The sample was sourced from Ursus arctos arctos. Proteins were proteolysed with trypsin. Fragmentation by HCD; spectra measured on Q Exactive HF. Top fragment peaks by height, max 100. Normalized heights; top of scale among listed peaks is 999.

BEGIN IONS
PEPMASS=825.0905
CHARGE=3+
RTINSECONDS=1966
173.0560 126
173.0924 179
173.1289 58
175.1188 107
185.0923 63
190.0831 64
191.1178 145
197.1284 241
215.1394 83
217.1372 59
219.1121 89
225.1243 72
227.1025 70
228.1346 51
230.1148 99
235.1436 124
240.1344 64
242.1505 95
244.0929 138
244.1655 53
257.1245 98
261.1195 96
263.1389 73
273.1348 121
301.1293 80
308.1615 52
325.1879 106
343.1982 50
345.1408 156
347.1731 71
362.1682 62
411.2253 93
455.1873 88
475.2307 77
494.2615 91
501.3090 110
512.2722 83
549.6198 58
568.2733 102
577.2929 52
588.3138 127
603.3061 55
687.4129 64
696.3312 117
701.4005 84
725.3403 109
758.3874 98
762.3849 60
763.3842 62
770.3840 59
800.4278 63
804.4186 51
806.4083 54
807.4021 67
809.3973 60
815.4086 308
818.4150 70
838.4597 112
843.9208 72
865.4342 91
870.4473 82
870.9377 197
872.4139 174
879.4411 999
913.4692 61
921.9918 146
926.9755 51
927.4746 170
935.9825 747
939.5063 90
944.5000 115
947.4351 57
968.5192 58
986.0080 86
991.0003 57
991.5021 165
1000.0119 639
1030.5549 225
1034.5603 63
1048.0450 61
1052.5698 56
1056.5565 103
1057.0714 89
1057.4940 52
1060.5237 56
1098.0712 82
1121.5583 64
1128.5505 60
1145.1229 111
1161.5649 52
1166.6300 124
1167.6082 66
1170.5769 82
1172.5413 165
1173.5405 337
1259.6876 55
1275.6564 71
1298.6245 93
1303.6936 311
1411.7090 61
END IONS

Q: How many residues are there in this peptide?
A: The peptide has 22 residues.

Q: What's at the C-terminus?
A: Asparagine [N].

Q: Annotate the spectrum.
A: 190.08 is y2 +GN; 261.12 is y3 +A; 362.17 is y4 +T; 603.31 is y6 +QL; 1170.58 is y11; 818.42 is y15²⁺; 219.11 is b2 +AF; 347.17 is b3 +Q; 475.23 is b4 +Q; 588.31 is b5 +L; 701.40 is b6 +L; 838.46 is b7 +H; 939.51 is b8 +T; 1166.63 is b10 +LN; 1303.69 is b11 +H; 758.39 is b13²⁺ +PD; 815.41 is b14²⁺ +N; 879.44 is b15²⁺ +Q; 935.98 is b16²⁺ +L; 1000.01 is b17²⁺ +Q; 1056.56 is b18²⁺ +L; 173.06 is y2-NH3; 244.09 is y3-NH3; 345.14 is y4-NH3; 809.40 is y15-H2O²⁺; 411.23 is b7-NH3²⁺; 806.41 is b14-H2O²⁺; 870.94 is b15-NH3²⁺; 926.98 is b16-H2O²⁺; 927.47 is b16-NH3²⁺; 991.00 is b17-H2O²⁺; 991.50 is b17-NH3²⁺; 1048.05 is b18-NH3²⁺; 1098.07 is b19-H2O²⁺; 191.12 is a2; 173.09 is int. TA; 197.13 is int. TL-H2O; 215.14 is int. TL; 228.13 is int. LN; 230.11 is int. TAG; 242.15 is int. QL; 257.12 is int. QQ; 325.19 is int. QLT-H2O; 343.20 is int. QLT; 455.19 is int. PDNQ; 568.27 is int. PDNQL; 696.33 is int. PDNQLQ

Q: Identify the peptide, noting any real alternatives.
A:
#1 AFQQLLHTLNHPDNQLQLTAGN: 0.99

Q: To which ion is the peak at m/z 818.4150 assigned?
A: Peak at m/z 818.4150, assigned y15²⁺: the last 15 residues (TLNHPDNQLQLTAGN), charge 2+.

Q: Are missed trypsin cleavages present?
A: No missed sites.

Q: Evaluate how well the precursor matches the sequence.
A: The error is -0.5 ppm, given a calculated m/z of 825.0909.